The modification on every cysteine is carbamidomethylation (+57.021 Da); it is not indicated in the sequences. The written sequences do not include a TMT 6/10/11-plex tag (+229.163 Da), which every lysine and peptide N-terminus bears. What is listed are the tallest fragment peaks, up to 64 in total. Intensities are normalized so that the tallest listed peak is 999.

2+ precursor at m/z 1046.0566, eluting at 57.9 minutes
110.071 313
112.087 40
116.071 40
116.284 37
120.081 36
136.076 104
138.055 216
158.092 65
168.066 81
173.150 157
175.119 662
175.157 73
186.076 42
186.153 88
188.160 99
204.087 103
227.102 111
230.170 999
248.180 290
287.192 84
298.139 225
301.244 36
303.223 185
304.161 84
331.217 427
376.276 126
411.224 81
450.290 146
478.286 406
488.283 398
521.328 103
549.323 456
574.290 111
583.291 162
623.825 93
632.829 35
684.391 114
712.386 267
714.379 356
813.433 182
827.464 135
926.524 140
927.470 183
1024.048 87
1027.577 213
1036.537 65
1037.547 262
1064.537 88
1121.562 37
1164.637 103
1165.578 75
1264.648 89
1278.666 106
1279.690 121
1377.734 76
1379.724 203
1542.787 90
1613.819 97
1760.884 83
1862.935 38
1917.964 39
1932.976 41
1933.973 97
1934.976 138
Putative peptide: TFAYTNHTVLPEALER
Conf.: 99%
Other contenders: nothing close
Modifications: only the fixed ones; Elemental formula: C92[13C]4H148N23[15N]O28; Precursor error: -0.6 ppm; Share of listed intensity explained: 80%; From protein: Alpha-1,4 glucan phosphorylase (PYGL, A0A669BSK7); Measured neutral mass: 2090.099 Da; Residues whose order the peaks leave open: P11-E12, A13-L14
Assignments: {"tag ion": 230.170, "y1": 175.119, "b3": 549.323, "b1": 331.217, "b2": 478.286, "y4": 488.283, "y6": 714.379, "imm. H": 110.071, "b4": 712.386, "precursor-NH3 2+": 1037.547, "internal-PEA": 298.139, "y9": 1027.577, "y12": 1379.724, "a1": 303.223, "b6": 927.470, "b5": 813.433, "b8 2+": 583.291, "a2": 450.290, "y8": 926.524, "y7": 827.464, "a4": 684.391, "b8-H2O 2+": 574.290, "internal-PE": 227.102, "y11": 1278.666, "imm. Y": 136.076, "y10": 1164.637, "a3": 521.328, "y14": 1613.819, "b9-H2O 2+": 623.825, "y13": 1542.787, "b9": 1264.648, "b7": 1064.537, "y2": 304.161, "y15": 1760.884, "internal-LPEA": 411.224, "b10": 1377.734, "b8": 1165.578, "a7": 1036.537, "y1-NH3": 158.092, "imm. R-NH3": 112.087, "imm. F": 120.081, "b9 2+": 632.829}

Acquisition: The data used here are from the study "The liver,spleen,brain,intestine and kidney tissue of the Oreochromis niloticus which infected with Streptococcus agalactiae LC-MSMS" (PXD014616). The sample was obtained from Oreochromis niloticus niloticus. Conditions of this sample: fraction: 10. Digested with trypsin. Instrument used: Q Exactive. Fragmentation used: HCD.